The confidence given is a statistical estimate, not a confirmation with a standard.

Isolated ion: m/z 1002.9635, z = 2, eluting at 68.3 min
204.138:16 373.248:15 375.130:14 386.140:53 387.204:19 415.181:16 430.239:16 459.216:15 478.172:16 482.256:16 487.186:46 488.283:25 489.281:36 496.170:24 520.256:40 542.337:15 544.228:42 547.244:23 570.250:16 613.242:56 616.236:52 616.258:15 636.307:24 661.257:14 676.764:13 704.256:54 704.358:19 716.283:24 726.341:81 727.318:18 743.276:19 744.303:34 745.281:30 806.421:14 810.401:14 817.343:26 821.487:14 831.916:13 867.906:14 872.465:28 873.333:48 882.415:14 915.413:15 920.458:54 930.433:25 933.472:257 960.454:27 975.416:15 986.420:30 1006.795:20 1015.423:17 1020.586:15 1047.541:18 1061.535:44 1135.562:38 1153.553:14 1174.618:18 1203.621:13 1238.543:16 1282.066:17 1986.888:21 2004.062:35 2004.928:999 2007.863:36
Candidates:
#1 (fo)-GHYTEGAELVDSVMDVVR	very low
Measured neutral mass: 2003.912 Da
Fragment ions: parent (2004.928) | y8 (920.458) | b3 (386.140) | b5 (616.236) | b8 (873.333) | b4 (487.186) | b7 (744.303) | b9 (986.420) | y17²⁺ (960.454) | y4 (488.283) | y15²⁺ (810.401)

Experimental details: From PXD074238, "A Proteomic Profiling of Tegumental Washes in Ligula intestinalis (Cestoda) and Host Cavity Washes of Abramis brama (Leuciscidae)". Sample details: extract: PBS wash with protease inhibitors. The peptides result from digestion with trypsin. Source instrument: timsTOF Pro.